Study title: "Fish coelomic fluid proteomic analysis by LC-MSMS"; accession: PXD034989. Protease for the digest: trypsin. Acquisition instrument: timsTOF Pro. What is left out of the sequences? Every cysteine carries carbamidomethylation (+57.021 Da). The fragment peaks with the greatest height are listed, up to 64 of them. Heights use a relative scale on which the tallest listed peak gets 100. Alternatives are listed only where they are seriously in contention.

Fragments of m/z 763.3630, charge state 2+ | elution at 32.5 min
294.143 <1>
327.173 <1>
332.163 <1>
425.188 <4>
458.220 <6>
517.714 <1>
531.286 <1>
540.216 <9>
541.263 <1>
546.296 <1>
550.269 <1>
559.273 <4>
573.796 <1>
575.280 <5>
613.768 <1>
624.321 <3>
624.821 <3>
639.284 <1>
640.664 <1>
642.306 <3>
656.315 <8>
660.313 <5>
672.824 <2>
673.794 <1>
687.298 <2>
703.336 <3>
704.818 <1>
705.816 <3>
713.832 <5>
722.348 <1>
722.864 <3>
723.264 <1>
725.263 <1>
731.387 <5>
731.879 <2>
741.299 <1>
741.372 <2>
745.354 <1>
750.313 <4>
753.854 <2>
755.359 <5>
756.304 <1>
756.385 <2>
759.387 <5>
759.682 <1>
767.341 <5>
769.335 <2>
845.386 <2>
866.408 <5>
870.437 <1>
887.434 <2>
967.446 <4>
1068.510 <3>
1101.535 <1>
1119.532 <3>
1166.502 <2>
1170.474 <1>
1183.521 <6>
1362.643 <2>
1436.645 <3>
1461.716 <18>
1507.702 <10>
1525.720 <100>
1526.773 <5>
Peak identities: {"y2": 294.143, "y3": 425.188, "y4": 540.216, "y5": 639.284, "y6": 767.341, "y7": 866.408, "y8": 967.446, "y9": 1068.510, "y10": 1183.521, "y11++": 656.315, "y12++": 713.832, "b4": 458.220, "b5": 559.273, "b6": 660.313, "b7": 759.387, "b8": 887.434, "b10": 1101.535, "y5-CH4SO": 575.280, "y6-NH3": 750.313, "y10-CH4SO": 1119.532, "y10-NH3": 1166.502, "y11-CH4SO++": 624.321, "y12-CH4SO": 1362.643, "y12-H2O++": 704.818, "b5-H2O": 541.263, "b6-H2O": 642.306, "b7-H2O": 741.372, "b8-NH3": 870.437, "a7": 731.387, "p": 1525.720, "y11-CH4SO++ isotope": 624.821}
Putative peptide: VDKDTTVQVDMM[+15.9949]K
Reliability: 0.75
Also possible: VDKDTTVQVDM[+15.9949]MK, 0.20
Precursor neutral mass: 1524.711 Da